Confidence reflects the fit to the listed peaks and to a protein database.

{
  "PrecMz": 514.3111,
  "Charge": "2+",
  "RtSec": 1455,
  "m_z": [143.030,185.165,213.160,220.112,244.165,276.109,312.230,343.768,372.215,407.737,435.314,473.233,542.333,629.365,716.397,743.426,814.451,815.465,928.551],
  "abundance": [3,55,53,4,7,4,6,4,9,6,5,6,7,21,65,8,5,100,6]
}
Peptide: VLVSSGQLPK
Estimated confidence: 99%
Elemental formula: C46H82N12O14; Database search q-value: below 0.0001; Protein match: Putative glutamine amidotransferasec (FEAC_25160, A0A0D8FS27); Taxon: Ferrimicrobium acidiphilum; Precursor neutral mass: 1026.608 Da
Peak identities:
- 815.465: y8
- 716.397: y7
- 185.165: a2
- 213.160: b2
- 629.365: y6
- 244.165: y2
- 542.333: y5
- 312.230: b3
- 928.551: y9

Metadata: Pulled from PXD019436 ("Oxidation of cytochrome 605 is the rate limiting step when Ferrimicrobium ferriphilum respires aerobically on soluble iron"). Sample: Ferrimicrobium acidiphilum DSM 19497. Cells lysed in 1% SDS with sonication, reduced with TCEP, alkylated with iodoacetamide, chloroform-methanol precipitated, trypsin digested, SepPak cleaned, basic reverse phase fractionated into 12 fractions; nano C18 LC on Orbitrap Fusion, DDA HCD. Sample details: strain: DSM 19497; material: cells. Digest: trypsin. Acquisition details: instrument Orbitrap Fusion, fragmentation HCD.